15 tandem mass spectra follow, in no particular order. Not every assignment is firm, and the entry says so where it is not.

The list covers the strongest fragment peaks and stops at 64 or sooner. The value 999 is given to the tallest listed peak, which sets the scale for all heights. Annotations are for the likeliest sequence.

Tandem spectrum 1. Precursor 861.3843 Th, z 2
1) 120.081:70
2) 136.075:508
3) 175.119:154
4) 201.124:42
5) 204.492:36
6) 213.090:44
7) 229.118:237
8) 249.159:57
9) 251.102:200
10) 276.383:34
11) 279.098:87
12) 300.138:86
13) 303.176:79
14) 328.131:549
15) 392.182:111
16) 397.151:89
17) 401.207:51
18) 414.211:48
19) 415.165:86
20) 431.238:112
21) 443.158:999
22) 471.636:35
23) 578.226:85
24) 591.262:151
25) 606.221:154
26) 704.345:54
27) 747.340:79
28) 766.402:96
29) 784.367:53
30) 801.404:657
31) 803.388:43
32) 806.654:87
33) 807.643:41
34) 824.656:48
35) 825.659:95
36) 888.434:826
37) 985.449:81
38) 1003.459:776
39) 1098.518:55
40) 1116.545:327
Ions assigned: {"136.08": "immonium Y", "175.12": "y1", "201.12": "internal LD-CO", "229.12": "internal LD", "251.10": "internal DY-CO", "279.10": "internal DY", "300.14": "a3", "303.18": "y2", "328.13": "b3", "392.18": "internal LDY", "414.21": "y3-NH3", "415.17": "a4", "431.24": "y3", "443.16": "b4", "578.23": "a5", "591.26": "y4", "606.22": "b5", "704.35": "y5", "784.37": "y6-NH3", "801.40": "y6", "888.43": "y7", "985.45": "y8-H2O", "1003.46": "y8", "1098.52": "y9-H2O", "1116.55": "y9"}
Leading candidate: C(+39.99)ALDYLDSPLC(+57.02)QQR
Match confidence: fair, 70%
Could also be: anything else [speculative, 30%]

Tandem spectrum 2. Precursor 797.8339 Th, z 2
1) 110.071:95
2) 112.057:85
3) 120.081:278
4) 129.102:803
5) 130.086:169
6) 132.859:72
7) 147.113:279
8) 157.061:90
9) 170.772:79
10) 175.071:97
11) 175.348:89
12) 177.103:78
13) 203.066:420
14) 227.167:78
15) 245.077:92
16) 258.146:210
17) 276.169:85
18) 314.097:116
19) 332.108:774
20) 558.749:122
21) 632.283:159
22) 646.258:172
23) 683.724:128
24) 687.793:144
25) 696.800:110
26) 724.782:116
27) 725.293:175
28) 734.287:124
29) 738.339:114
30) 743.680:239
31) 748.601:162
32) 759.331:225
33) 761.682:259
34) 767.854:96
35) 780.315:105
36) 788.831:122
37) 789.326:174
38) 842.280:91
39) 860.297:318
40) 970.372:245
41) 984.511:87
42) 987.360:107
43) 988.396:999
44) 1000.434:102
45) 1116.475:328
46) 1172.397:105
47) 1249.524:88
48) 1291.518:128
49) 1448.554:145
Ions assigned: {"120.08": "immonium F", "129.10": "y1-H2O", "130.09": "y1-NH3", "147.11": "y1", "175.07": "a2", "203.07": "b2", "245.08": "internal DE", "258.15": "y2-H2O", "276.17": "internal FK", "314.10": "b3-H2O", "332.11": "b3", "558.75": "y10^2", "632.28": "y11^2", "687.79": "y12-H2O^2", "696.80": "y12^2", "724.78": "b13^2", "759.33": "y6", "788.83": "precursor-H2O^2", "789.33": "precursor-NH3^2", "987.36": "b9", "988.40": "y9", "1448.55": "b13"}
Leading candidate: SDEFKGGDEQGFEK plus a sodium ion in place of a proton (+21.982 Da), site not determined
Match confidence: good, 90%
Protein: Protein PSP2 (PSP2, P50109); Residues: 352-365; Protein's organism: Saccharomyces cerevisiae

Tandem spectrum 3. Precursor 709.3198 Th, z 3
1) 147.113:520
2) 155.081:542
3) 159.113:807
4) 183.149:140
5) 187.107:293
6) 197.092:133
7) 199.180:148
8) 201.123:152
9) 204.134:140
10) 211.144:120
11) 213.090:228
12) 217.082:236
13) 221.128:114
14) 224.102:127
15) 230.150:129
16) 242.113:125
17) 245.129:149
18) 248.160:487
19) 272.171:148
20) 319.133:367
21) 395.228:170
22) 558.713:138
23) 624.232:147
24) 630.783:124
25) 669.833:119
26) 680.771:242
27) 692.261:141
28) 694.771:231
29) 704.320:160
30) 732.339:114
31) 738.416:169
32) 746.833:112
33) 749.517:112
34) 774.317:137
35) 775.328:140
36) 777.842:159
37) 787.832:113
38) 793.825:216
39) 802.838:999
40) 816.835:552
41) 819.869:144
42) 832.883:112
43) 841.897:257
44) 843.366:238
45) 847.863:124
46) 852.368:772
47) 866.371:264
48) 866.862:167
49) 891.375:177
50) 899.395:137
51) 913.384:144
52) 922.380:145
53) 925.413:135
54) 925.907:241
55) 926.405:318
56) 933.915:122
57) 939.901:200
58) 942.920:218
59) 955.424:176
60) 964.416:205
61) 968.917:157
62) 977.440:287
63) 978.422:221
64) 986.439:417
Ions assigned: {"147.11": "y1", "155.08": "b2", "224.10": "b3-H2O", "230.15": "y2-H2O", "242.11": "b3", "248.16": "y2", "395.23": "y3", "694.77": "b13^2", "738.42": "y6", "816.84": "b15^2", "866.37": "b16^2", "933.92": "y16-H2O^2", "939.90": "b17^2", "942.92": "y16^2", "977.44": "y17-H2O^2", "986.44": "y17^2"}
Leading candidate: GPSSDSMHLGHMIPFVFTK plus a calcium ion in place of two protons (+37.947 Da), site not determined
Match confidence: tentative, 40%
Could also be: anything else [tentative, 60%]

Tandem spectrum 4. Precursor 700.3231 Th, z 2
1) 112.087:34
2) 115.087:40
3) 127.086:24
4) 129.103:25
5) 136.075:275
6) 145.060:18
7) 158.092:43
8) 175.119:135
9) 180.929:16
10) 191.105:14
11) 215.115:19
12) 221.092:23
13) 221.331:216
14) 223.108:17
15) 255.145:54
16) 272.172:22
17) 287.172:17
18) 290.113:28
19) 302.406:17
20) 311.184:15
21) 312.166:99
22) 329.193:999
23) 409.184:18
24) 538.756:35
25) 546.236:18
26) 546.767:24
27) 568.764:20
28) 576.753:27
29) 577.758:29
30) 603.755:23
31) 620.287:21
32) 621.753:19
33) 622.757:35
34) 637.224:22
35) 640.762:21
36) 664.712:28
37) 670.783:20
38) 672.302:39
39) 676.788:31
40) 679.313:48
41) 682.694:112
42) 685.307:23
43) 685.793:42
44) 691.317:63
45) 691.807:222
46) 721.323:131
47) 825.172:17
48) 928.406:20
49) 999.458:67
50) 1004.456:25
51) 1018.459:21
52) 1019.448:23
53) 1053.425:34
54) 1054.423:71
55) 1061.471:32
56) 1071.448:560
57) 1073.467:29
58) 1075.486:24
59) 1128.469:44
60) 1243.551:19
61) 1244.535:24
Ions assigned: {"112.09": "immonium R-NH3", "136.08": "immonium Y", "145.06": "b2", "158.09": "y1-NH3", "175.12": "y1", "221.09": "internal YG", "255.15": "y2-NH3", "272.17": "y2", "290.11": "b3-H2O", "311.18": "y3-H2O", "312.17": "y3-NH3", "329.19": "y3", "546.77": "y11^2", "679.31": "b7", "691.32": "precursor-H2O^2", "691.81": "precursor-NH3^2", "721.32": "y7", "1018.46": "y10-NH3", "1053.43": "b11-H2O", "1054.42": "b11-NH3", "1071.45": "b11", "1075.49": "y11-NH3", "1128.47": "b12"}
Leading candidate: GSYGGSR(+14.02)GGYDGPR
Match confidence: speculative, 35%
Could also be: anything else [fair, 65%]

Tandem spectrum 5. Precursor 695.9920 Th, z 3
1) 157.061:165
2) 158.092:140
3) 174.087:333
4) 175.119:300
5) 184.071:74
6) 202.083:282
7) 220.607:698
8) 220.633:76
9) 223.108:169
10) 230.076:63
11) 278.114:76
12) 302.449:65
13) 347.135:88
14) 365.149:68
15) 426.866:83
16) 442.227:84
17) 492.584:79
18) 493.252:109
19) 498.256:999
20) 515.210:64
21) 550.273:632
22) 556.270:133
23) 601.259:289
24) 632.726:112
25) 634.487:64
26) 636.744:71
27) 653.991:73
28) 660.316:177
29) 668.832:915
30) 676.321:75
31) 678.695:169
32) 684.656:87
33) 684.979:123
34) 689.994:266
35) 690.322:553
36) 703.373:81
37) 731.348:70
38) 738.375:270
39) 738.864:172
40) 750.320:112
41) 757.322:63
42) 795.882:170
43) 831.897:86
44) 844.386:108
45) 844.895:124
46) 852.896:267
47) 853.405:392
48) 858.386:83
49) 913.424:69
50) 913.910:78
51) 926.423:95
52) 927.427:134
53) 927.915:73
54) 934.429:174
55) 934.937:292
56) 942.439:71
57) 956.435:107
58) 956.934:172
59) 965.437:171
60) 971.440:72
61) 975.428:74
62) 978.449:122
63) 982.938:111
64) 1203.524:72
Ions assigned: {"158.09": "y1-NH3", "174.09": "a2", "175.12": "y1", "184.07": "b2-H2O", "202.08": "b2", "230.08": "internal ND", "278.11": "internal YN", "347.14": "b3-H2O", "365.15": "b3", "442.23": "y8^2", "493.25": "y5", "550.27": "y6", "556.27": "y11^2", "660.32": "y13-NH3^2", "668.83": "y13^2", "689.99": "precursor-H2O^3", "690.32": "precursor-NH3^3", "703.37": "y7-NH3", "738.38": "y14-NH3^2", "750.32": "b6", "795.88": "y15-NH3^2", "852.90": "y16-NH3^2", "853.41": "y16-NH3^2 isotope", "927.92": "b17^2", "934.43": "y17-NH3^2", "934.94": "y17-NH3^2 isotope", "956.44": "b18^2", "956.93": "b18^2 isotope", "975.43": "b8", "1203.52": "b11"}
Leading candidate: NSYNDRPQGGNYR(+14.02)GGFGGR
Match confidence: good, 90%
Theoretical neutral mass: 2084.9525 Da; Protein: ATP-dependent RNA helicase DBP2 (DBP2, P24783); Residues: 31-49; Protein's organism: Saccharomyces cerevisiae; Order not fixed by the main ion series: N1-S2, N4-R6, P7-Q8, G9-N11, Y12-R13, G15-G17

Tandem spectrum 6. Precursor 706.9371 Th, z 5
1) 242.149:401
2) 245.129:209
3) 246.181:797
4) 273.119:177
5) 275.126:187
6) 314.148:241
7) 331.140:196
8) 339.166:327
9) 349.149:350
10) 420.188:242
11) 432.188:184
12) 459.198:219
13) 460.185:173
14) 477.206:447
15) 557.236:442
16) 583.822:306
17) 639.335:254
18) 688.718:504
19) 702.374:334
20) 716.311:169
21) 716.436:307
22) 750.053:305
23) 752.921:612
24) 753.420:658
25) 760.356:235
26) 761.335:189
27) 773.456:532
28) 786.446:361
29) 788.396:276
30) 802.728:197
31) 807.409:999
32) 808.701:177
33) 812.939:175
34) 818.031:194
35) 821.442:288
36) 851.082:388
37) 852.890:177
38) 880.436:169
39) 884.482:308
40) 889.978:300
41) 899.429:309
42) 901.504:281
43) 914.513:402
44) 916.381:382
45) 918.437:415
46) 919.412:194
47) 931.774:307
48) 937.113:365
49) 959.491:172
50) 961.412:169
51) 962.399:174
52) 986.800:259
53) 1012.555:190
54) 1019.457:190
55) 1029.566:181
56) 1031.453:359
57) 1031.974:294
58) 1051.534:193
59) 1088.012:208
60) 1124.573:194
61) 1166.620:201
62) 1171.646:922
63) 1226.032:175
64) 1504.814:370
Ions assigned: {"242.15": "internal LQ", "245.13": "internal PF", "246.18": "y2", "273.12": "internal SNA", "275.13": "internal HH", "331.14": "b3-H2O", "349.15": "b3", "420.19": "b4", "459.20": "b5-H2O", "460.19": "b5-NH3", "477.21": "b5", "557.24": "b6-NH3", "583.82": "y10^2", "639.34": "y16^3", "716.44": "y6", "750.05": "y19^3", "752.92": "y13^2", "753.42": "y13^2 isotope", "761.34": "b8-NH3", "773.46": "y7", "788.40": "y20^3", "807.41": "y21^3", "812.94": "y14-NH3^2", "821.44": "y14^2", "851.08": "y22^3", "884.48": "y8-NH3", "889.98": "y15^2", "901.50": "y8", "937.11": "y26^3", "961.41": "b11-H2O", "962.40": "b11-NH3", "1012.56": "y9-NH3", "1029.57": "y9", "1124.57": "y19^2", "1166.62": "y10", "1504.81": "y13"}
Leading candidate: FSNAGPFGGGSMGDFANHHHPLQHQQGPPYIVK via the M+1 peak
Match confidence: fair, 65%
Could also be: FSNAGPFGGGSMGDFAN(+0.98)HHHPLQHQQGPPYIVK [speculative, 35%]
The extra dalton could be deamidation or an isotope peak.
Protein: Protein PSP2 (PSP2, P50109); Residues: 80-112; Protein's organism: Saccharomyces cerevisiae

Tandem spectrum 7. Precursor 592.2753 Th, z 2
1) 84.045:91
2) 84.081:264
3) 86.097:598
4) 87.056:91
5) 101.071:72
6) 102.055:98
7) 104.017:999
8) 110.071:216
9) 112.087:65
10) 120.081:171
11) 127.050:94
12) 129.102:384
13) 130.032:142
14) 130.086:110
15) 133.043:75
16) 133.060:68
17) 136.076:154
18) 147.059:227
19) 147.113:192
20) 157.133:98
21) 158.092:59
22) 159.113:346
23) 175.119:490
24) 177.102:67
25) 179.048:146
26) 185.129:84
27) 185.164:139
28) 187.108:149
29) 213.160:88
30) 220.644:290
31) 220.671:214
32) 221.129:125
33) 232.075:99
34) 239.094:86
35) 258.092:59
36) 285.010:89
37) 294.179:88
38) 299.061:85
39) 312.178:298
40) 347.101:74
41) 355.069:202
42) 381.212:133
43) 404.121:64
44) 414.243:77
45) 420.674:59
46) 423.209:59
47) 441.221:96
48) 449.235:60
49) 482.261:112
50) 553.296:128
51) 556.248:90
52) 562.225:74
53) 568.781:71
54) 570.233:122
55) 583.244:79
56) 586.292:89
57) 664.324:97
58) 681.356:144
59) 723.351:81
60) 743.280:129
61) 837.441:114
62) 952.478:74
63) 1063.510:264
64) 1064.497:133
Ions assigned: {"84.05": "immonium Q-NH3", "84.08": "immonium K-NH3", "101.07": "immonium Q", "120.08": "immonium F", "129.10": "y1-H2O", "130.09": "y1-NH3", "147.06": "a1", "147.11": "y1", "232.08": "b2", "294.18": "y2", "347.10": "b3", "381.21": "y3", "404.12": "b4", "482.26": "y4", "553.30": "y5", "664.32": "y6-NH3", "681.36": "y6", "837.44": "y8", "952.48": "y9"}
Leading candidate: C(+71.04)GDGVQATSFK
Match confidence: fair, 70%
Could also be: anything else [speculative, 30%]

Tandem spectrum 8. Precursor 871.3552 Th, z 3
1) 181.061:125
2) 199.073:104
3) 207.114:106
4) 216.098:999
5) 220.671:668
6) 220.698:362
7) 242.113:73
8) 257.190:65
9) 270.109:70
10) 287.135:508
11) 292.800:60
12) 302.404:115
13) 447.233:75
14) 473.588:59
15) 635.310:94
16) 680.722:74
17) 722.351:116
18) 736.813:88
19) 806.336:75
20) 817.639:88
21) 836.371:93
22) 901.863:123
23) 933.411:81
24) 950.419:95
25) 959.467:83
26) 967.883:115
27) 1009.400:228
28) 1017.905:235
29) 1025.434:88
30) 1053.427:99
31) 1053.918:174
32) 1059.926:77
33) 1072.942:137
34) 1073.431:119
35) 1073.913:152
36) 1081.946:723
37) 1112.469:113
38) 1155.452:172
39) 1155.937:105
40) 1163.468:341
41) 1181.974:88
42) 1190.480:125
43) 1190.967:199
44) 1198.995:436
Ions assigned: {"199.07": "b2-NH3", "216.10": "b2", "270.11": "b3-NH3", "287.14": "b3", "447.23": "y4", "635.31": "y6", "722.35": "y7", "836.37": "y8", "901.86": "y17^2", "933.41": "y9-NH3", "950.42": "y9", "1009.40": "y19-NH3^2", "1017.91": "y19^2", "1053.43": "y20^2", "1072.94": "y21-H2O^2", "1073.43": "y21-NH3^2", "1081.95": "y21^2", "1163.47": "y22^2", "1190.48": "y23-NH3^2", "1199.00": "y23^2"}
Leading candidate: SQAYGATMSNESNANNNNSTSNASR, carrying a sodium ion in place of a proton (+21.982 Da) at an undetermined site
Match confidence: tentative, 40%
Could also be: anything else [tentative, 60%]

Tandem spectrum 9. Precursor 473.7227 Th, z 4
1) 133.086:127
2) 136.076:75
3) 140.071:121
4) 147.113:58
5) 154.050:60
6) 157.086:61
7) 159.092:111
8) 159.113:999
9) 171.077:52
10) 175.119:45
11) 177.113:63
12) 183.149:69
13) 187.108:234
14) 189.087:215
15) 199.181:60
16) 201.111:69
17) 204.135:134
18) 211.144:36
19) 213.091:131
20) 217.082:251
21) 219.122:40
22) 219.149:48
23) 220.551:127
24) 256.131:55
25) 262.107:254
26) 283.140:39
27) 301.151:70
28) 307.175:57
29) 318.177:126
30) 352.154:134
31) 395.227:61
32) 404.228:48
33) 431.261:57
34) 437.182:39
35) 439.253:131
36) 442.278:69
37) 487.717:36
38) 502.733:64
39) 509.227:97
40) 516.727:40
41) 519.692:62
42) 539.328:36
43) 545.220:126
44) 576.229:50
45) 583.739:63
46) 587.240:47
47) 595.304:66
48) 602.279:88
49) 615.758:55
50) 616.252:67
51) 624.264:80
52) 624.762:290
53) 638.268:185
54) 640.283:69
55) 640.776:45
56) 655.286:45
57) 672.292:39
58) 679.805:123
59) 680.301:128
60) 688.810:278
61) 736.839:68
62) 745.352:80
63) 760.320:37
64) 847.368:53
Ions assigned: {"147.11": "y1", "159.09": "immonium W", "159.11": "a2", "183.15": "internal LP-CO", "187.11": "b2", "189.09": "internal SE-CO", "204.14": "y2", "211.14": "internal LP", "217.08": "internal SE", "256.13": "b3-H2O", "301.15": "y3-NH3", "318.18": "y3", "431.26": "y4", "583.74": "y9^2", "595.30": "b6-H2O", "602.28": "y15^3", "638.27": "b11^2", "640.28": "y10^2", "679.81": "y11-H2O^2", "680.30": "y11-NH3^2", "688.81": "y11^2", "736.84": "y12-NH3^2", "745.35": "y12^2"}
Leading candidate: SVSELPIMHQDWLNGK, carrying a calcium ion in place of two protons (+37.947 Da) at an undetermined site
Match confidence: good, 90%

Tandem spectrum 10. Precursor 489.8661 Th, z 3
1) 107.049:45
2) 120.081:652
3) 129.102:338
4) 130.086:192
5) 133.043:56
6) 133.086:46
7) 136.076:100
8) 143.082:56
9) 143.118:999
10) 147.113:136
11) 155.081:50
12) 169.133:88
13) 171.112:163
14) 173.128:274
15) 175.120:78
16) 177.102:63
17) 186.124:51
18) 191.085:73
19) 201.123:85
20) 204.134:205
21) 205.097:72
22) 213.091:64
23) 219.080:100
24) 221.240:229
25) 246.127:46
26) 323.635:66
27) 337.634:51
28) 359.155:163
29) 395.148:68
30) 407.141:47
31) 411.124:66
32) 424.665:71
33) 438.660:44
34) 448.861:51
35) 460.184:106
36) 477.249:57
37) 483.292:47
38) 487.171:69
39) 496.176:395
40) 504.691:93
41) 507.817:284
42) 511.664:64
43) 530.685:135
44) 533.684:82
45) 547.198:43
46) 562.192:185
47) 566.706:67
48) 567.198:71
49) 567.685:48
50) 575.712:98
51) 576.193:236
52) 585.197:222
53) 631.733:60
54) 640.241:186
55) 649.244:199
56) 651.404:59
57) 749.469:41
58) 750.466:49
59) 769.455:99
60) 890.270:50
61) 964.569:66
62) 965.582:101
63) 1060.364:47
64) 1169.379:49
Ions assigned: {"120.08": "immonium F", "129.10": "y1-H2O", "130.09": "y1-NH3", "133.04": "immonium C(cam)", "143.12": "a2", "147.11": "y1", "171.11": "b2", "186.12": "y2-H2O", "204.13": "y2", "477.25": "y4", "547.20": "y9^2", "566.71": "y10-H2O^2", "567.20": "y10-NH3^2", "575.71": "y10^2", "640.24": "y11-H2O^2", "649.24": "y11^2"}
Leading candidate: AVFGFNDSDC(+57.02)IGK and a calcium ion in place of two protons (+37.947 Da), position not fixed by the fragments
Match confidence: good, 90%
Protein: Tryptophan--tRNA ligase, cytoplasmic (WRS1, Q12109); Residues: 211-223; Protein's organism: Saccharomyces cerevisiae

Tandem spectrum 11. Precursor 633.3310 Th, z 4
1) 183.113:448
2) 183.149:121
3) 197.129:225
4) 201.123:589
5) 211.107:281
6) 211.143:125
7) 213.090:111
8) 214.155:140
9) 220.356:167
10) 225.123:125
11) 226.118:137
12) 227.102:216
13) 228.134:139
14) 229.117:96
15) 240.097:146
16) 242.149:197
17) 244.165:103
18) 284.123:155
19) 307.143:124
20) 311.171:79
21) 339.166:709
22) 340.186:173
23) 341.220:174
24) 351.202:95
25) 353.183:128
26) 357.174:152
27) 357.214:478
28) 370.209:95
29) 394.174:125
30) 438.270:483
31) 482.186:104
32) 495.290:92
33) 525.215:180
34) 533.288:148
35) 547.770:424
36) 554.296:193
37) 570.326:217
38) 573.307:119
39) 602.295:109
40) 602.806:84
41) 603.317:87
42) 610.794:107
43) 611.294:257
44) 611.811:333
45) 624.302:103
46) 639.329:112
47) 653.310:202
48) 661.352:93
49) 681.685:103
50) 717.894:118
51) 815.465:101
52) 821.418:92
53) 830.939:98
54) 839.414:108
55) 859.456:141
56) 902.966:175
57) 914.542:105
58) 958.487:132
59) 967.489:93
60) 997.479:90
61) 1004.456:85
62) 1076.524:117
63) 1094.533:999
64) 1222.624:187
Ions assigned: {"201.12": "a2", "211.11": "b2-H2O", "214.16": "internal QL-CO", "226.12": "internal PGA", "227.10": "internal PE", "228.13": "internal VQ", "229.12": "b2", "242.15": "internal QL", "284.12": "internal GPE", "307.14": "y2", "339.17": "b3-H2O", "340.19": "internal PEL", "341.22": "internal VQL", "357.17": "b3", "370.21": "internal QLQ", "394.17": "y3", "547.77": "y10^2", "554.30": "y15^3", "573.31": "y16^3", "602.81": "y11-H2O^2", "611.81": "y11^2", "661.35": "y12^2", "717.89": "y13^2", "830.94": "y15^2", "859.46": "y16^2", "902.97": "y17^2", "958.49": "y18-NH3^2", "967.49": "b9", "997.48": "y9", "1076.52": "y10-H2O", "1094.53": "y10", "1222.62": "y11"}
Leading candidate: EVQLQQSGPELVKPGASVK(+14.02)M(+15.99)SC(+57.02)K
Match confidence: fair, 80%
Could also be: anything else [speculative, 20%]

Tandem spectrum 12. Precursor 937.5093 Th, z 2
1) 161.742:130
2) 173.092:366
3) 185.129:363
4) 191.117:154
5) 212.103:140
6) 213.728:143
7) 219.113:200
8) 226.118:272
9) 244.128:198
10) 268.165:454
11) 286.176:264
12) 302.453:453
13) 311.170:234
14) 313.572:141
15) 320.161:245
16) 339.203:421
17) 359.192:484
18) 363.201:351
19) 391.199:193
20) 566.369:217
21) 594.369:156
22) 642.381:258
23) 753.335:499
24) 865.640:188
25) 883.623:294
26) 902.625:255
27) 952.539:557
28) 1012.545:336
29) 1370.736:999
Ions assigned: {"173.09": "internal AT", "185.13": "b2", "191.12": "internal AF-CO", "212.10": "internal PN", "219.11": "internal AF", "244.13": "y2-H2O", "268.17": "b3-H2O", "286.18": "b3", "311.17": "internal PNV", "320.16": "internal TAF", "339.20": "b4-H2O", "359.19": "y3", "391.20": "internal ATAF", "642.38": "y6", "952.54": "y9", "1370.74": "y13"}
Leading candidate: IATAFPSSFPNVLGLPDK
Match confidence: good, 90%
Theoretical neutral mass: 1872.9985 Da; Protein: Tryptophan--tRNA ligase, cytoplasmic (WRS1, Q12109); Residues: 231-248; Protein's organism: Saccharomyces cerevisiae; Order not fixed by the main ion series: I1-A2, A4-F5, P6-F9, P10-V12, L13-L15, P16-K18

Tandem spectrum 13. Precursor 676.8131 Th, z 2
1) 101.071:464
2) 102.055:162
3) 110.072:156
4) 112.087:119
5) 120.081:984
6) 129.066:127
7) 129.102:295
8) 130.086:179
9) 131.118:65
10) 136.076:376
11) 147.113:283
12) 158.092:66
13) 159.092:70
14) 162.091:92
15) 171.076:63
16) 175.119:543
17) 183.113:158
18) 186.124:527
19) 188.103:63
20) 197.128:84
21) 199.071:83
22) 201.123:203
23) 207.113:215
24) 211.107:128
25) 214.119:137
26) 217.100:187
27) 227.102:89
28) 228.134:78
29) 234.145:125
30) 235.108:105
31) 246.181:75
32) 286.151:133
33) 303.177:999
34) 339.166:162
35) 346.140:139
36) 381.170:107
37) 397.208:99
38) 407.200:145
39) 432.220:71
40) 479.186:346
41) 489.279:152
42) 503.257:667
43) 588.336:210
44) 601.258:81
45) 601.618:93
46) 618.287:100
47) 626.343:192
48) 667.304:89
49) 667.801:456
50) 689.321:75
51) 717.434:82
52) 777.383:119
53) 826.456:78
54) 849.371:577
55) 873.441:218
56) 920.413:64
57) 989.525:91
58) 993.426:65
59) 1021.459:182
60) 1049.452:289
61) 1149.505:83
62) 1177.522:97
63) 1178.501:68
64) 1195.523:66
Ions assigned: no assignments
Leading candidate: none found

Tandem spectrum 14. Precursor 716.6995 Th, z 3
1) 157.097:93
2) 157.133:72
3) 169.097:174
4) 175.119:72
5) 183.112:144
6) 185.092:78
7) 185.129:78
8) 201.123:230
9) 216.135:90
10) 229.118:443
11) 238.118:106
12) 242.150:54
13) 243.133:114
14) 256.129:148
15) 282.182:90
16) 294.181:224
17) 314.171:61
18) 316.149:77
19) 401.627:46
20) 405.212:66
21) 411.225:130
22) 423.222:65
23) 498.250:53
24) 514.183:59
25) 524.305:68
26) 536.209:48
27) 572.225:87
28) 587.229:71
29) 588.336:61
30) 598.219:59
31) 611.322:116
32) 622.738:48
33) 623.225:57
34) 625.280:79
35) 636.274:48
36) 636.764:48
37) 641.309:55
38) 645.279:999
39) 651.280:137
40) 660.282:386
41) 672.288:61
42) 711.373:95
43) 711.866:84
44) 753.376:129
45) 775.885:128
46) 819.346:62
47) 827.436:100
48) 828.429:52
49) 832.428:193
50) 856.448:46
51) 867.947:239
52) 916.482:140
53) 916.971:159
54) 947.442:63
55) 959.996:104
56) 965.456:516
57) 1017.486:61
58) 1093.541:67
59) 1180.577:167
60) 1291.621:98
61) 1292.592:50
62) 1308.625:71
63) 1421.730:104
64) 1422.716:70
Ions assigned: {"157.10": "internal SP-CO", "157.13": "internal AL-CO", "169.10": "internal PA", "185.09": "internal SP", "185.13": "internal AL", "201.12": "a2", "216.14": "internal SK", "229.12": "b2", "238.12": "internal SPA-H2O", "242.15": "internal LQ", "243.13": "internal LE", "256.13": "internal SPA", "282.18": "internal PAL", "294.18": "y2", "314.17": "internal ALE", "316.15": "b3", "405.21": "y3-H2O", "411.23": "internal PALE", "423.22": "y3", "524.31": "internal PALEL", "611.32": "y16^3", "625.28": "y5", "711.37": "y12^2", "753.38": "y6", "775.89": "y13^2", "832.43": "y14^2", "867.95": "y15^2", "916.48": "y16^2", "947.44": "y8-H2O", "960.00": "y17^2", "965.46": "y8", "1093.54": "y9", "1180.58": "y10", "1291.62": "y11-NH3", "1308.63": "y11", "1421.73": "y12"}
Leading candidate: LDSPALELQSKPDKSDEFK via the M+1 peak
Match confidence: firm, 99%
Theoretical neutral mass: 2146.0794 Da; Protein: Protein PSP2 (PSP2, P50109); Residues: 338-356; Protein's organism: Saccharomyces cerevisiae; Order not fixed by the main ion series: L1-D2, P12-D13, S15-D16, F18-K19

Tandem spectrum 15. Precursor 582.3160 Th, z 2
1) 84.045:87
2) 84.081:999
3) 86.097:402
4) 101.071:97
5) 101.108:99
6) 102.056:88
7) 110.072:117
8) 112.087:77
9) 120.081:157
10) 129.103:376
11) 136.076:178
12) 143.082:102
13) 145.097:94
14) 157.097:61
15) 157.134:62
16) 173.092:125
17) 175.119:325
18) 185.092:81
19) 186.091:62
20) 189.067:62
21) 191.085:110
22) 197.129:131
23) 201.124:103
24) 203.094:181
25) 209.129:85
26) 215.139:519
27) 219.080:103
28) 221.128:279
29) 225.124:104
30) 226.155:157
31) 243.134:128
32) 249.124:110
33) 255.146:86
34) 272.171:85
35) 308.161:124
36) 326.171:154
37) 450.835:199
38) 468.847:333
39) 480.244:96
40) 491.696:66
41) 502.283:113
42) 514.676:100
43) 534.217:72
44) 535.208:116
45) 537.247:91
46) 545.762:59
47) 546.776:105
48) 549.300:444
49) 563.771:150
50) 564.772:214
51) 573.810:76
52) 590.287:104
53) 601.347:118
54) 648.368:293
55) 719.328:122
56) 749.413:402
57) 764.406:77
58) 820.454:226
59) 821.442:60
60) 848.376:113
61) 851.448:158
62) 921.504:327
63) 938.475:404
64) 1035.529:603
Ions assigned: {"84.08": "immonium K-NH3", "101.11": "a1", "112.09": "immonium R-NH3", "136.08": "immonium Y", "175.12": "y1", "209.13": "b2-NH3", "226.16": "b2", "255.15": "y2-NH3", "272.17": "y2", "502.28": "y4", "573.81": "precursor-NH3^2", "601.35": "y5", "764.41": "y6", "851.45": "y7", "938.48": "y8", "1035.53": "y9"}
Leading candidate: KPSSYVMVPR
Match confidence: firm, 99%
Theoretical neutral mass: 1162.6169 Da; Protein: Large ribosomal subunit protein bL17m (MRPL8, P22353); Residues: 228-237; Protein's organism: Saccharomyces cerevisiae; Order not fixed by the main ion series: M7-V8

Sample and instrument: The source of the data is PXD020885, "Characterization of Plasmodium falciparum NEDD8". The sample was prepared from Saccharomyces cerevisiae. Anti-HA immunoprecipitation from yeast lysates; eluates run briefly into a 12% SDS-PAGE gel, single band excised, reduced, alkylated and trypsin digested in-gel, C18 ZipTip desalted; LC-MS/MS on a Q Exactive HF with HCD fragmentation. Experimental condition: strain: BY4741; material: anti-HA immunoprecipitate of cell lysate; genotype: wild type; treatment: anti-HA immunoprecipitation; medium: YPD; extract: in-gel tryptic digest. Digestion: trypsin. Fragmentation was carried out by HCD, with Q Exactive HF as the instrument.